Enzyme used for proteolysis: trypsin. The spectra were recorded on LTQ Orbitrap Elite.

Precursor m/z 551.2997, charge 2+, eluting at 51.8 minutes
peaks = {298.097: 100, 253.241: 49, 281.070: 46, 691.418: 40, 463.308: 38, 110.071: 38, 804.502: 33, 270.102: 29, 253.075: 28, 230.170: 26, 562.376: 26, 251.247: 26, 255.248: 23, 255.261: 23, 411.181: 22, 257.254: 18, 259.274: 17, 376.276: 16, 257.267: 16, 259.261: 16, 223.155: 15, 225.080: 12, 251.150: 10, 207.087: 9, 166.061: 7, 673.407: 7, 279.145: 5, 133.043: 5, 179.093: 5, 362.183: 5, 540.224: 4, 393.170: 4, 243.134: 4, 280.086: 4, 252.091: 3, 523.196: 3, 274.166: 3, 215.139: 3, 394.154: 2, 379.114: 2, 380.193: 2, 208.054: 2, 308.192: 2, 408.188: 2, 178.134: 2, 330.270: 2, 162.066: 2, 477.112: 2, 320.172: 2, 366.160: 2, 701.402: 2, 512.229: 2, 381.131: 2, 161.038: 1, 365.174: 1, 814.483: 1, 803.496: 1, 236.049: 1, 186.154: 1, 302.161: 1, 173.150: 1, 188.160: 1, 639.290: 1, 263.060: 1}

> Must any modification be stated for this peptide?
Yes: carbamidomethylation on C1 and a TMT 6/10/11-plex tag on K7.

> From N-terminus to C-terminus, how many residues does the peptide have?
Residues: 7.

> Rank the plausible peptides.
C[+57.0215]HLEVSK[+229.1629]
Match confidence: firm

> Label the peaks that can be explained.
376.276 [y1 +K[+229.1629]]; 463.308 [y2 +S]; 562.376 [y3 +V]; 691.418 [y4 +E]; 804.502 [y5 +L]; 298.097 [b2 +C[+57.0215]H]; 411.181 [b3 +L]; 540.224 [b4 +E]; 639.290 [b5 +V]; 673.407 [y4-H2O]; 280.086 [b2-H2O]; 393.170 [b3-H2O]; 133.043 [a1]; 270.102 [a2]; 512.229 [a4]; 215.139 [int LE-CO]; 223.155 [int HL-CO]; 243.134 [int LE]; 251.150 [int HL]; 362.183 [int HLE-H2O]; 380.193 [int HLE]; 110.071 [immonium H]; 230.170 [cleaved tag]